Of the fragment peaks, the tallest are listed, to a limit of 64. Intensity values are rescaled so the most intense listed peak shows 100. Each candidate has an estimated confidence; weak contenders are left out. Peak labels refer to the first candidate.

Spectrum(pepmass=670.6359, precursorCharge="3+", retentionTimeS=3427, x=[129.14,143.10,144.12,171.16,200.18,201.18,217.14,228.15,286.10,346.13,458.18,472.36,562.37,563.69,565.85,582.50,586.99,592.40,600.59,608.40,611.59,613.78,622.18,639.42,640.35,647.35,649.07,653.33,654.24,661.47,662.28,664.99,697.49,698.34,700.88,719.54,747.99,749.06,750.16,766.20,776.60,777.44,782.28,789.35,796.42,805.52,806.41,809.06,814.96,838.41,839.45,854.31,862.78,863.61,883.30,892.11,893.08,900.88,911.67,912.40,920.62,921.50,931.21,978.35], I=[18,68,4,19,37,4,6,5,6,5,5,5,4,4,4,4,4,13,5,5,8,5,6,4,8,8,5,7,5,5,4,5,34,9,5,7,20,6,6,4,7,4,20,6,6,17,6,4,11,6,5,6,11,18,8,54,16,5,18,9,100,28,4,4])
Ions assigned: y_6 (789.35), y_10 2+ (592.40), y_12 2+ (697.49), y_13 2+ (747.99), y_14 2+ (805.52), y_15 2+ (862.78), y_16 2+ (920.62), b_2 (171.16), b_3 (286.10), y_1-H2O (129.14), y_16-H2O 2+ (911.67), a_2 (143.10)
ID: GLDDDTPLHDAANNGH(cam)YK
How sure: 60%
Observed mass: 2008.886 Da

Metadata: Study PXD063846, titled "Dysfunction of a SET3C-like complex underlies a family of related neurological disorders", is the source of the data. The sample originates from Mus musculus. Sample conditions: material: cells; treatment: bait: wild-type EGFP-ANKRD11. The sample was digested using trypsin. MS2 fragmentation method: HCD. MS2 resolution: low (0.5 m/z tolerance).